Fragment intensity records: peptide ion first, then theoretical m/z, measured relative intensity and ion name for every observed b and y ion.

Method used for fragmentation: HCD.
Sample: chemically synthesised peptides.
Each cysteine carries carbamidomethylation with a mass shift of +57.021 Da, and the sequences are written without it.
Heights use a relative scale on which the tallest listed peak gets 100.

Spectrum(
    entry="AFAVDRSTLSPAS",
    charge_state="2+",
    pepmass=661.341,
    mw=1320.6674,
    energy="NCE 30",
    mz=[106.050,177.087,219.113,274.140,290.150,361.172,389.218,481.259,524.775,573.301,608.820,660.346,747.378,818.437,848.426,961.510,1032.532,1048.542,1103.569,1216.632],
    intensity=[3,5,24,100,15,26,2,1,5,8,3,4,2,3,9,32,10,99,17,1],
    ann=["y1","y2","b2","y3","b3","y4","b4","b9 2+","b10 2+","b11 2+","b12 2+","b6","b7","y8","b8","b9","y10","b10","y11","b12"]
)

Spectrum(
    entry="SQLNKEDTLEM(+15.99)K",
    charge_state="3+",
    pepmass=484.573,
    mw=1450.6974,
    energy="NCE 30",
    mz=[147.113,216.098,268.641,294.148,319.165,329.182,376.678,408.198,423.191,441.200,458.722,505.247,536.275,562.269,618.811,637.323,682.840,752.349,815.389,881.392,916.437,1009.487,1123.530],
    intensity=[14,97,4,35,4,6,2,2,31,5,2,36,26,49,100,26,2,25,7,33,7,14,1],
    ann=["y1","b2","y4 2+","y2","y5 2+","b3","y6 2+","b7 2+","y3","y7 2+","b8 2+","y8 2+","y4","y9 2+","y10 2+","y5","y11 2+","y6","b7","y7","b8","y8","y9"]
)

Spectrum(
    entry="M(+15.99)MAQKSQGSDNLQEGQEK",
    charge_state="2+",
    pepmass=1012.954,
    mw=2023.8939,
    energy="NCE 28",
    mz=[279.083,350.120,461.235,478.179,590.278,606.274,693.306,718.337,774.368,821.364,873.916,945.464,1080.445,1204.544,1307.572,1332.603,1419.635,1547.730,1564.673],
    intensity=[32,21,77,41,41,15,21,21,33,26,29,54,18,64,19,18,100,26,15],
    ann=["b2","b3","y4","b4","y5","b5","b6","y6","y14 2+","b7","y16 2+","y8","b10","y11","b12","y12","y13","y14","b14"]
)

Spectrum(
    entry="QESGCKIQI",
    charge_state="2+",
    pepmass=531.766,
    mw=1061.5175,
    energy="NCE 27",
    mz=[132.102,258.108,260.160,345.140,373.245,402.162,403.215,466.219,501.340,661.370,690.288,718.392,803.372,805.424,931.430,934.466],
    intensity=[41,42,40,5,8,20,9,34,14,12,4,32,25,100,9,16],
    ann=["y1","b2","y2","b3","y3","b4","y7 2+","b8 2+","y4","y5","b6","y6","b7","y7","b8","y8"]
)

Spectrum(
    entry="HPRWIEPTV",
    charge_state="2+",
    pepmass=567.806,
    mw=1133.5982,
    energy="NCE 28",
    mz=[110.071,118.086,219.134,235.119,316.187,345.695,410.217,445.229,458.743,499.277,509.267,690.383,819.426,900.494,997.547],
    intensity=[55,6,12,9,59,4,29,4,31,6,37,16,100,8,75],
    ann=["immonium H","y1","y2","b2","y3","b5 2+","b6 2+","y4","b7 2+","y8 2+","b8 2+","b5","b6","y7","y8"]
)

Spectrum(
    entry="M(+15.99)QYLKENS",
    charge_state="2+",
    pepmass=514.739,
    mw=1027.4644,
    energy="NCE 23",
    mz=[106.050,220.093,276.101,439.165,462.218,477.230,552.249,590.314,753.378,809.386,923.429],
    intensity=[9,11,54,26,37,29,17,40,100,23,14],
    ann=["y1","y2","b2","b3","b7 2+","y4","b4","y5","y6","b6","b7"]
)